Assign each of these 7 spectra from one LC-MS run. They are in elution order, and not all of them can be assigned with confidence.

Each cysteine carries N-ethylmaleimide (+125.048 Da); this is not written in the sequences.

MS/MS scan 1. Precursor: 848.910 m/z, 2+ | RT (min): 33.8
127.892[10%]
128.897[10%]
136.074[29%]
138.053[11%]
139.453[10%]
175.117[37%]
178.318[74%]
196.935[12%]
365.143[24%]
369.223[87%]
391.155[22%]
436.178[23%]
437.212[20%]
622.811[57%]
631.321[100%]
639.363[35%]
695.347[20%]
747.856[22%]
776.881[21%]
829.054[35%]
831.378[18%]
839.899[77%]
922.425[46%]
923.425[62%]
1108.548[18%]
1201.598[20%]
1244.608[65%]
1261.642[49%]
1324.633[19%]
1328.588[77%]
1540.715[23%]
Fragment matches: 136.074: Y immonium | 175.117: y1 | 365.143: b4 | 369.223: y3 | 436.178: b5 | 437.212: PAGGPG internal | 622.811: y14-NH3++ | 631.321: y14++ | 639.363: y6 | 695.347: y16++ | 776.881: y17++ | 839.899: precursor-H2O++ | 1244.608: y14-NH3 | 1261.642: y14 | 1328.588: b16
Assignment: SGYGAPAGGPGGEGGRPPR
ID confidence: 90%
Other contenders: -
Species: Rhodotorula toruloides
Precursor neutral mass: 1695.805 Da
Order taken from the database: S1-G2, P6-E13, G14-R16

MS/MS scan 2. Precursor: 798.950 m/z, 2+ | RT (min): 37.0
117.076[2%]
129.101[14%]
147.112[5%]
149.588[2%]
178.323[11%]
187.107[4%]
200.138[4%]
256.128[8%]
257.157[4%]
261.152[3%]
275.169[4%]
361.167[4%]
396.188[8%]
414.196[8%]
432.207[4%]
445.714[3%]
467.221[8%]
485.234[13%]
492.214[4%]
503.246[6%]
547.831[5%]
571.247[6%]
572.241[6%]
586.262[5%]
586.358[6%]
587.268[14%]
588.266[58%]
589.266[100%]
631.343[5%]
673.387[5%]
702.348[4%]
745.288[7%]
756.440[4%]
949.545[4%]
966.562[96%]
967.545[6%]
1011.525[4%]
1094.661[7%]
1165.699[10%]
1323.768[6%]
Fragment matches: 129.101: y1-H2O | 147.112: y1 | 187.107: SV internal | 200.138: AK internal | 256.128: b3-H2O | 275.169: y2 | 361.167: b4 | 414.196: b5-H2O | 432.207: b5 | 485.234: b6-H2O | 503.246: b6 | 547.831: y10++ | 586.358: y5 | 631.343: b7 | 673.387: y6 | 949.545: y9-NH3 | 966.562: y9 | 1094.661: y10 | 1165.699: y11 | 1323.768: y13
Assignment: SSVSAAKPPVSPTLQK
ID confidence: 99%
Other contenders: -
Precursor neutral mass: 1595.885 Da
Order taken from the database: S1-V3, P8-V10, P12-L14

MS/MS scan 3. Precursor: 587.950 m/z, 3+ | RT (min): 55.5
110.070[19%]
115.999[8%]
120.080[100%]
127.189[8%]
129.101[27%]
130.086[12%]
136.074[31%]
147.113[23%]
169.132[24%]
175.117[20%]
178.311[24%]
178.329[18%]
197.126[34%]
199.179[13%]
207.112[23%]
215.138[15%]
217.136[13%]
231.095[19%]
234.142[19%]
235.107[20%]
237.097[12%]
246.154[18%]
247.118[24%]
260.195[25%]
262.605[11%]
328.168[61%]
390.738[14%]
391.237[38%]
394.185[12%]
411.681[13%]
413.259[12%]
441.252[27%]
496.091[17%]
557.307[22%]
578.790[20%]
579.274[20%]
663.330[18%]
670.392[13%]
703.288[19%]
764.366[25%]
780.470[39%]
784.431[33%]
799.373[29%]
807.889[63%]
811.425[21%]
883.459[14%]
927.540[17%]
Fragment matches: 110.070: H immonium | 120.080: F immonium | 129.101: y1-H2O | 130.086: y1-NH3 | 147.113: y1 | 207.112: a2 | 234.142: y2 | 235.107: b2 | 557.307: y5 | 663.330: y11++ | 670.392: y6 | 703.288: b6 | 764.366: y13++ | 784.431: y7 | 799.373: b14-H2O++ | 807.889: y14++
Assignment: FSAMHEFQNLH[+15.9949]AVSK
ID confidence: 70%
Other contenders: something unlisted, 30%
Precursor neutral mass: 1760.828 Da

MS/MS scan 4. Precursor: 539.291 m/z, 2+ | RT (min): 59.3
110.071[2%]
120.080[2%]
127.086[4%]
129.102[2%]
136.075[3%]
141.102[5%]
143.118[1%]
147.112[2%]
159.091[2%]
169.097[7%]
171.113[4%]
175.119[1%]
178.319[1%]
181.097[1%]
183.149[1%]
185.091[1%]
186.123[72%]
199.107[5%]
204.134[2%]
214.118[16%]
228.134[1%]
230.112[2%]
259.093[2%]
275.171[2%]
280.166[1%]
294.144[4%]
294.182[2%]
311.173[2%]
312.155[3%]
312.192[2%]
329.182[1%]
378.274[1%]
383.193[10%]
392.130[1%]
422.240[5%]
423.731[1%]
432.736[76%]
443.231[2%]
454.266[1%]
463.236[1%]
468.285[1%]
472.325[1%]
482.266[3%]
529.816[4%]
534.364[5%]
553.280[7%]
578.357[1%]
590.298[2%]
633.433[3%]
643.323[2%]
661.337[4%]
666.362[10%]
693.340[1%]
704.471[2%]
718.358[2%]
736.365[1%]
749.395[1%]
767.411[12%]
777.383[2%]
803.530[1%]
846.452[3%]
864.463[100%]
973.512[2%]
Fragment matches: 120.080: F immonium | 129.102: y1-H2O | 147.112: y1 | 171.113: PT-CO internal | 181.097: PT-H2O internal | 186.123: a2 | 199.107: PT internal | 204.134: y2 | 214.118: b2 | 275.171: y3 | 294.144: b3-NH3 | 294.182: PTI-H2O internal | 311.173: b3 | 312.192: PTI internal | 422.240: y4 | 423.731: y8-H2O++ | 432.736: y8++ | 443.231: PTIM internal | 463.236: IMFA internal | 482.266: y9++ | 553.280: y5 | 590.298: PTIMF internal | 661.337: PTIMFA internal | 666.362: y6 | 749.395: y7-H2O | 767.411: y7 | 846.452: y8-H2O | 864.463: y8
Assignment: NVPTIMFAGK
ID confidence: 99%
Other contenders: -
Precursor neutral mass: 1076.567 Da
Order taken from the database: none

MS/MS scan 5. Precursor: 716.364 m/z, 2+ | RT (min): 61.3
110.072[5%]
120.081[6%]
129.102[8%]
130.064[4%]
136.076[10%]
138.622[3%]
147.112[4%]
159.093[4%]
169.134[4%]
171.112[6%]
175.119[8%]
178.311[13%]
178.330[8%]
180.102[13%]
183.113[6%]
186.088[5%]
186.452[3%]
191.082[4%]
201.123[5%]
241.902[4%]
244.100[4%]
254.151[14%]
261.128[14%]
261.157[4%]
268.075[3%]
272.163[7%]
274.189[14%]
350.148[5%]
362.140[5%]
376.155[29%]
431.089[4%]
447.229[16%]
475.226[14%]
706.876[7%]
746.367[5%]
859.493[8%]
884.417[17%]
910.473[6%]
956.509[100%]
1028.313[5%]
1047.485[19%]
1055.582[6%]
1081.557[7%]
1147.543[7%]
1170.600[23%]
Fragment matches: 175.119: y1 | 261.128: b2 | 274.189: y2 | 362.140: M[+15.9949]DV internal | 376.155: b3 | 447.229: a4 | 475.226: b4 | 746.367: y6 | 956.509: y8 | 1055.582: y9 | 1170.600: y10
Assignment: LM[+15.9949]DVPLEEVDVR as its M+1 isotope
ID confidence: 99%
Other contenders: -
Precursor neutral mass: 1430.713 Da (M+1 peak)
Order taken from the database: L1-M2, P5-L6, E7-D10

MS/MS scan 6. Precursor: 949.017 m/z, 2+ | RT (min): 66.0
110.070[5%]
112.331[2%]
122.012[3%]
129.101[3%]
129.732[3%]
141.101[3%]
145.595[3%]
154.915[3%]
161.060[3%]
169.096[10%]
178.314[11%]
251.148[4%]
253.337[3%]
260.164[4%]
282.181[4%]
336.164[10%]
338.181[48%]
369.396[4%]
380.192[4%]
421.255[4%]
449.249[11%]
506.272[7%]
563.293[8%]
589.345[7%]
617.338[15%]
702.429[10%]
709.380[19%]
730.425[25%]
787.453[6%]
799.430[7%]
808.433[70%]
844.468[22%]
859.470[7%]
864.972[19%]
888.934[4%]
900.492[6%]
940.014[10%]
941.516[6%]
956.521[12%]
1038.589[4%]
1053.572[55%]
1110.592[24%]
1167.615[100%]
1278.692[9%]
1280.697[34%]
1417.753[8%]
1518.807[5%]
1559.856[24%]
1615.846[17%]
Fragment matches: 110.070: H immonium | 141.101: a2 | 169.096: b2 | 251.148: HL internal | 282.181: b3 | 336.164: PTH internal | 338.181: y2 | 449.249: LPTH internal | 506.272: PTHLG internal | 563.293: PTHLGG internal | 589.345: a6 | 617.338: b6 | 702.429: a7 | 709.380: y13++ | 730.425: b7 | 787.453: b8 | 799.430: y15-H2O++ | 808.433: y15++ | 844.468: b9 | 859.470: y7 | 864.972: y16++ | 900.492: y17++ | 940.014: precursor-H2O++ | 941.516: b10 | 956.521: y8 | 1053.572: y9 | 1110.592: y10 | 1167.615: y11 | 1280.697: y12 | 1417.753: y13 | 1518.807: y14 | 1559.856: b16 | 1615.846: y15
Assignment: PALPTHLGGPPPPVLDYR
ID confidence: 99%
Other contenders: -
Precursor neutral mass: 1896.019 Da
Order taken from the database: P12-D16, Y17-R18

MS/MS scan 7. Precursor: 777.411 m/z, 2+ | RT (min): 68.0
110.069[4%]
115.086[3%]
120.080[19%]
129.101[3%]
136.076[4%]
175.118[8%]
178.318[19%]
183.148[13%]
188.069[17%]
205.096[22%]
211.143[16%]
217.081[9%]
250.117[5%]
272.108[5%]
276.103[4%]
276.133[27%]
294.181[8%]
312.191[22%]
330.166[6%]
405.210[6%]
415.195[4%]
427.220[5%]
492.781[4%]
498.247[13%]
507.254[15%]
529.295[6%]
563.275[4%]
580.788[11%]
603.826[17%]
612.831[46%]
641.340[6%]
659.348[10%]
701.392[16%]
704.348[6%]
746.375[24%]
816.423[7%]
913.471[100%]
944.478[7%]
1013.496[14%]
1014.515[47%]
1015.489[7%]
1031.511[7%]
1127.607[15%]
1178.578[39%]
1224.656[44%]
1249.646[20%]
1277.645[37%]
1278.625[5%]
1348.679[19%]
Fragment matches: 175.118: y1 | 183.148: LP-CO internal | 211.143: LP internal | 217.081: b2 | 294.181: PLT-H2O internal | 312.191: PLT internal | 330.166: b3 | 427.220: b4 | 603.826: y11-H2O++ | 612.831: y11++ | 641.340: b6 | 701.392: y6 | 816.423: y7 | 913.471: y8 | 1014.515: y9 | 1127.607: y10 | 1224.656: y11
Assignment: TDLPLTPN[+0.9840]GENIIR
ID confidence: 98%
Other contenders: -
Precursor neutral mass: 1552.807 Da
Order taken from the database: T1-D2, G9-I13

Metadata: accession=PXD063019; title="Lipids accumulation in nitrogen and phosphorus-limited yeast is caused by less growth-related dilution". The study's record names Yarrowia lipolytica and Rhodotorula toruloides. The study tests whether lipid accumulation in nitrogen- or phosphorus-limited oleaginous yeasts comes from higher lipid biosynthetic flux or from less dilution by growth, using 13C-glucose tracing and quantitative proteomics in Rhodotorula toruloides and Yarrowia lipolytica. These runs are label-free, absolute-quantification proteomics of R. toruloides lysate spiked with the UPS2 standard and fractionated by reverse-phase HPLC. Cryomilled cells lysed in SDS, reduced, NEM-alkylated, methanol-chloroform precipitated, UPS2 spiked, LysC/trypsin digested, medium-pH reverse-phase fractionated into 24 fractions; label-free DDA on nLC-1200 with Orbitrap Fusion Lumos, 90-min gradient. Sample conditions: strain: IFO0880; material: cells; method: label-free data-dependent acquisition, Orbitrap Fusion Lumos. Peptides were generated by digestion with trypsin. Precursor fragmentation: HCD.